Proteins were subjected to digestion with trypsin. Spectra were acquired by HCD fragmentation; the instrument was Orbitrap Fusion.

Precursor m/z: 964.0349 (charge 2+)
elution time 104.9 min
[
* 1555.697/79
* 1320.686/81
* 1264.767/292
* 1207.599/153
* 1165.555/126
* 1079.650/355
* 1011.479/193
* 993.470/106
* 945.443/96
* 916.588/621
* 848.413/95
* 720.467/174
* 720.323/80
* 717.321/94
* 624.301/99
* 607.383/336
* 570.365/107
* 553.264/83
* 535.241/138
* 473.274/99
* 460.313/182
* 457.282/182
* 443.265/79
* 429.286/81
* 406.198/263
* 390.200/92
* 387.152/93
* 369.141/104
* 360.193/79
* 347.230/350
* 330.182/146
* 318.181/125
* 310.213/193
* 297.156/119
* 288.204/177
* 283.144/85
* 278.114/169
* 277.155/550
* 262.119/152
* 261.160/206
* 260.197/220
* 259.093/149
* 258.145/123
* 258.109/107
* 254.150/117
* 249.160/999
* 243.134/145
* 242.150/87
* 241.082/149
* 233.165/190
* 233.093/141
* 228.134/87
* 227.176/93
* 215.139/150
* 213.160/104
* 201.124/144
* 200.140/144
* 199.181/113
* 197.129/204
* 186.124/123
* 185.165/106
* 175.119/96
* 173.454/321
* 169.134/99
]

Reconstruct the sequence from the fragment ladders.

The precursor appears at m/z 964.0349 with charge 2+; its neutral mass is 1926.055 Da.

y series, C-terminal residue first, counted from water plus a proton (19.018):
y2 260.197: +241.179 = a gap that could be K + L/I
y3 347.230: +87.033 = S
y4 460.313: +113.083 = L/I
y5 607.383: +147.070 = F
y6 720.467: +113.084 = L/I
y8 916.588: +196.121 = a gap that could be P + V
y9 1079.650: +163.062 = Y
y11 1264.767: +185.117 = a gap that could be G + K
Intact peptide (MH+) less the final y ion: 662.30 = a gap, left open

b series, N-terminal end first, starting from the mass of a proton (1.007):
b2 277.155: +276.148 = a gap that could be L/I + Y
b3 406.198: +129.043 = E
b4 535.241: +129.043 = E
b6 720.323: +185.082 = a gap that could be A + N, or G + Q
b7 848.413: +128.090 = K
b8 1011.479: +163.066 = Y
b10 1207.599: +196.120 = a gap that could be P + V
b11 1320.686: +113.087 = L/I

b 535.241 plus y 1264.767 differs from the neutral mass plus two protons by 128.06 = Q
b 720.323 plus y 1264.767 differs from the neutral mass plus two protons by 57.02 = G

From these steps alone: [gap 276.148]EEQGKY[gap 196.120]LFLS[gap 241.179]. Read L as L or I.

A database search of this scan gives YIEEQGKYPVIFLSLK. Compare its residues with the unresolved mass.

YI accounts for the 276.148 gap (calc. 276.147).
PV accounts for the 196.120 gap (calc. 196.121).
LK accounts for the 241.179 gap (calc. 241.179).
Whole peptide: calculated 1926.050 Da, measured 1926.055.

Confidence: 99%
Fragment assignments:
- 169.134: int PV-CO
- 185.165: int VI-CO
- 186.124: int GK
- 197.129: int PV
- 201.124: int LS
- 213.160: int VI
- 215.139: int IE-CO
- 233.165: int IF-CO
- 241.082: int EE-H2O
- 243.134: int IE
- 249.160: a2
- 258.109: int EQ
- 259.093: int EE
- 260.197: y2
- 261.160: int IF
- 277.155: b2
- 310.213: int PVI
- 347.230: y3
- 360.193: int YPV
- 369.141: int EEQ-H2O
- 387.152: int EEQ
- 406.198: b3
- 457.282: int PVIF
- 460.313: y4
- 473.274: int YPVI
- 535.241: b4
- 570.365: int PVIFL
- 607.383: y5
- 720.323: b6
- 720.467: y6
- 848.413: b7
- 916.588: y8
- 993.470: b8-H2O
- 1011.479: b8
- 1079.650: y9
- 1207.599: b10
- 1264.767: y11
- 1320.686: b11